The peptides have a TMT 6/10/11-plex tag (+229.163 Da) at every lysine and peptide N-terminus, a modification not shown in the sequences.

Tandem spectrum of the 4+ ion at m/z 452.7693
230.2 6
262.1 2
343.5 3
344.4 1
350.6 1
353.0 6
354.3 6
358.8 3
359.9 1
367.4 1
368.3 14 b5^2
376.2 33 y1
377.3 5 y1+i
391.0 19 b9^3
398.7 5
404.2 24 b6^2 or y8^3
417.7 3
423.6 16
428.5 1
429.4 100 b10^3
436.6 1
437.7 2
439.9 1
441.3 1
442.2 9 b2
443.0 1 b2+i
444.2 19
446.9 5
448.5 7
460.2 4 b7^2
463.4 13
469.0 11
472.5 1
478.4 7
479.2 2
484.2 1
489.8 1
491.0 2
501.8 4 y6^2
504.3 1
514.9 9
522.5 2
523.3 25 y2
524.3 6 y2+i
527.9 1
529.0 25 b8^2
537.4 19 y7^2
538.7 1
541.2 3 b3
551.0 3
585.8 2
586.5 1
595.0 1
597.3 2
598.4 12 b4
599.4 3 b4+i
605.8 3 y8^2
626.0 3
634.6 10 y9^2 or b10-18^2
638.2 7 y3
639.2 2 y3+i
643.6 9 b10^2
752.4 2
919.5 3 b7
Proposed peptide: IVVGHAIHNDFK
Chance of being right: 0.99
Mods: only the fixed ones | Matched intensity: 68% | Bonds covered: 10 of 11 | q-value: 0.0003 | Source protein: Interferon-stimulated 20 kDa exonuclease-like 2 (ISG20L2, Q9H9L3) | Location: 258-269 | Order not fixed by the main ion series: I1-V2

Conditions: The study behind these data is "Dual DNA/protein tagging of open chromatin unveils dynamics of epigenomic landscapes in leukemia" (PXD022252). Sampled organism(s): Homo sapiens. Conditions of this sample: material: nuclear lysate; extract: streptavidin enrichment of biotin-tagged chromatin proteins. Cleaved with trypsin. Fragmentation: CID; instrument: LTQ Orbitrap. Fragments were measured at unit resolution, so match them within 0.5 m/z.